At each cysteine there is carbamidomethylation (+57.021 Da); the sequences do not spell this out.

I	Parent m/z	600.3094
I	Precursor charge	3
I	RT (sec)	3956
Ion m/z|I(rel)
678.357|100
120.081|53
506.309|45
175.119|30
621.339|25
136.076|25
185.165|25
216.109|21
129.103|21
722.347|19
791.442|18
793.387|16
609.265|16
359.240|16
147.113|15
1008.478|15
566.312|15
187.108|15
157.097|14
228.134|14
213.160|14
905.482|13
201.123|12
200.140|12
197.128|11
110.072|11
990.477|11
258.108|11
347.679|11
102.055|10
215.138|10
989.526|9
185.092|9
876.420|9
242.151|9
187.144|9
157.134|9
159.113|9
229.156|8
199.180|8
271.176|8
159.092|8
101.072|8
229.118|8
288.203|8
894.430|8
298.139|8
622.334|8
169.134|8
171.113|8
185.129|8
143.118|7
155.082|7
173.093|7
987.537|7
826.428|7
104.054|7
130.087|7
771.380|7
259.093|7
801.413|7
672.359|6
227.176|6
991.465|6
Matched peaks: y6 = 678.357, imm(F) = 120.081, y4 = 506.309, y1 = 175.119, y5 = 621.339, b7 = 722.347, y7 = 791.442, b8 = 793.387, b6 = 609.265, y3 = 359.240, b10 = 1008.478, a2 = 157.097, a3 = 228.134, y8 = 905.482, imm(H) = 110.072, imm(E) = 102.055, b2 = 185.092, b9-H2O = 876.420, IA-CO internal = 157.134, y2-NH3 = 271.176, y2 = 288.203, b9 = 894.430, LG internal = 171.113, IA internal = 185.129, LG-CO internal = 143.118, AT-H2O internal = 155.082, AT internal = 173.093
Sequences that fit:
1) SPASHEIATNLGDFALR 0.50
2) SPASHEIATNLGDFAIR 0.50
Neutral mass: 1797.906 Da

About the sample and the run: Species in the dataset: Homo sapiens and Mus musculus. Proteins were subjected to digestion with trypsin. The experiment used HCD for fragmentation.